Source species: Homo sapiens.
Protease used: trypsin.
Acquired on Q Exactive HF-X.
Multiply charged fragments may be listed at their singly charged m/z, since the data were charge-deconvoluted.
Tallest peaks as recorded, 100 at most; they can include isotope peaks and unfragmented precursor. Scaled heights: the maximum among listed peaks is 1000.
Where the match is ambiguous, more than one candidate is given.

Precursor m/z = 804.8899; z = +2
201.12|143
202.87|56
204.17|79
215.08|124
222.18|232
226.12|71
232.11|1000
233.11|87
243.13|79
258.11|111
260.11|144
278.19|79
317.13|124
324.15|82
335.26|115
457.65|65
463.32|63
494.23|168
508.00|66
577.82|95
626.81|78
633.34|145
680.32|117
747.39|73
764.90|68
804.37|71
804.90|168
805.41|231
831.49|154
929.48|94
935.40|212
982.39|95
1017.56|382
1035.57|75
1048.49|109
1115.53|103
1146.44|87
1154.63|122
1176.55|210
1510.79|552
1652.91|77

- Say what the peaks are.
  a2 at 201.12 | y2-H2O at 204.17 | y2 at 222.18 | internal HW at 324.15 | y3 at 335.26 | y4 at 463.32 | b4 at 494.23 | y10-H3PO4^2 at 577.82 | y10^2 at 626.81 | b5 at 680.32 | y8-H3PO4 at 831.49 | y8 at 929.48 | b8-H3PO4 at 935.40 | y9-H3PO4 at 1017.56 | b9-H3PO4 at 1048.49 | y9 at 1115.53 | b9 at 1146.44 | y10-H3PO4 at 1154.63 | b10-H3PO4 at 1176.55

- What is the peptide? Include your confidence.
  DLQHWDS(ph)ALQLAK(+4), near certain

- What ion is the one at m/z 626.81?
  The peak at m/z 626.81 comes from y10^2, that is, the last 10 residues (HWDSALQLAK), charge 2+.